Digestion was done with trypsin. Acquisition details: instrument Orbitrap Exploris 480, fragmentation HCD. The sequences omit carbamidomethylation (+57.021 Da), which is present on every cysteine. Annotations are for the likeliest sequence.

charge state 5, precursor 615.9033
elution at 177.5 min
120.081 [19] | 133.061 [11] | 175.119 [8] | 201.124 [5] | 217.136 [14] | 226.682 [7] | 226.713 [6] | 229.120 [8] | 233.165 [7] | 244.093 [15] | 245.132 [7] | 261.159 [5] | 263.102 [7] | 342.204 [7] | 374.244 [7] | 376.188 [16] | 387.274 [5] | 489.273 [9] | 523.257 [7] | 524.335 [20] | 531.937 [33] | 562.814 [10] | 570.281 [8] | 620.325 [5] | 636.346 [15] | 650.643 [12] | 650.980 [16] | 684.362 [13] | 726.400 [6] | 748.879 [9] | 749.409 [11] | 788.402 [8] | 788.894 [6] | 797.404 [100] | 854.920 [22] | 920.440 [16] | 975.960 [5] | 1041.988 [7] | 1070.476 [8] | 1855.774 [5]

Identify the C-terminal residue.
R (arginine).

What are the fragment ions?
175.119 y(1), 387.274 y(3), 524.335 y(4), 726.400 y(6), 562.814 y(9)²⁺, 620.325 y(10)²⁺, 684.362 y(11)²⁺, 748.879 y(12)²⁺, 797.404 y(13)²⁺, 531.937 y(13)³⁺, 854.920 y(14)²⁺, 570.281 y(14)³⁺, 920.440 y(15)²⁺, 1041.988 y(17)²⁺, 263.102 b(2), 376.188 b(3), 489.273 b(4), 636.346 b(5), 788.402 y(13)-H2O²⁺, 788.894 y(13)-NH3²⁺, 975.960 y(16)-NH3²⁺, 201.124 internal IS, 217.136 internal IM-CO, 229.120 internal DL, 233.165 internal LF-CO, 244.093 internal DQ, 245.132 internal IM, 261.159 internal LF, 342.204 internal DLL, 374.244 internal LLF, 120.081 F immonium

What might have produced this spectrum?
FDLLFIMLDQMDPEQDREISDHVLR, secure, 99%

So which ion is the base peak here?
What appears at m/z 797.404 is y(13)²⁺, namely the last 13 residues (PEQDREISDHVLR), charge 2+.

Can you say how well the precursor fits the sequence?
Using the theoretical m/z of 615.9041, one obtains an error of -1.3 ppm.

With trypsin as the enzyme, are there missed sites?
The count is 1, after R17.

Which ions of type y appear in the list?
y1, y3, y4, y6, y9, y10, y11, y12, y13, y14, y15 and y17.